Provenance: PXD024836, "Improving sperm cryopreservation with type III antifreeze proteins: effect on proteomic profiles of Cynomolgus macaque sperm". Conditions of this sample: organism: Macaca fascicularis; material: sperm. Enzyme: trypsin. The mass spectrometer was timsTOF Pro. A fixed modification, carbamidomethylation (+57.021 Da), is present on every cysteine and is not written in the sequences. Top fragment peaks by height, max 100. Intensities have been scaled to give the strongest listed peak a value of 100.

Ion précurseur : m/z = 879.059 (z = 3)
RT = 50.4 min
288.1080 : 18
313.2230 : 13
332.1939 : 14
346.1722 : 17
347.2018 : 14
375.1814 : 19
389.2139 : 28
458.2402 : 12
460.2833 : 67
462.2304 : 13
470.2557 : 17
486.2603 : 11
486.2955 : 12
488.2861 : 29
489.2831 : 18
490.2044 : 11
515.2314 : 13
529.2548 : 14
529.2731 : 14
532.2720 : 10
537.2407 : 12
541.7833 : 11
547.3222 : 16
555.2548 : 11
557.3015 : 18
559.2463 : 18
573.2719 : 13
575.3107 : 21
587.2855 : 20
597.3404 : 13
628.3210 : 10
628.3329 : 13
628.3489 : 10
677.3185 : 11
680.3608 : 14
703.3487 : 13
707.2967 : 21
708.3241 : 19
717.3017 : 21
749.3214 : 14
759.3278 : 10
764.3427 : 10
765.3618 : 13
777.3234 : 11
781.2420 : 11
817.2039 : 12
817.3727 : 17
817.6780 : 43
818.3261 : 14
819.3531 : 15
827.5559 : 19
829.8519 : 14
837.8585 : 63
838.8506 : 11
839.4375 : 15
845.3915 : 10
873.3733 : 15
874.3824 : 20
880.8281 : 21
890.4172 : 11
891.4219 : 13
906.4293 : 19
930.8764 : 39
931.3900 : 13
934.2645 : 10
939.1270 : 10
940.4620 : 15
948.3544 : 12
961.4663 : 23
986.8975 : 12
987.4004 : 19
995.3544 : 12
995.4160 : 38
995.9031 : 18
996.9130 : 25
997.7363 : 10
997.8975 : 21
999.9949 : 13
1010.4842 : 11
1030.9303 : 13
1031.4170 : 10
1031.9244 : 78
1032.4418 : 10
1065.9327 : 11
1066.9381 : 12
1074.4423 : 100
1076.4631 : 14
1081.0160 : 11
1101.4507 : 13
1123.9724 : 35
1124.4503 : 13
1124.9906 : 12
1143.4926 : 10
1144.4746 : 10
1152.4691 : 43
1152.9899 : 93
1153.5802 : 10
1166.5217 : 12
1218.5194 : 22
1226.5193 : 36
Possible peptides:
* AIFGVSAEDAPEDCYDINLENHR	firm, 99%
Modifications: only the fixed ones
Theoretical neutral mass: 2634.1656 Da
Intensity explained: 36%
Bond coverage: 12 of 22
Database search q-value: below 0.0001
Residues whose order the peaks leave open: A1-I2, P11-C14, D16-L19, E20-R23
Peak identities:
332.1939	b3
389.2139	b4
470.2557	int(INLE)
488.2861	b5
537.2407	y4-H2O
547.3222	a6
555.2548	y4
557.3015	b6-H2O
575.3107	b6
587.2855	y9++
628.3489	b7-H2O
765.3618	y6-NH3
817.6780	y21+++
837.8585	y13++
873.3733	y14++
890.4172	b9
930.8764	y15++
961.4663	b10
986.8975	y16-NH3++
987.4004	y16-NH3++ M+1
995.4160	y16++
1010.4842	y8
1030.9303	y17++
1065.9327	y18-NH3++
1074.4423	y18++
1123.9724	y19++
1143.4926	y20-H2O++
1152.4691	y20++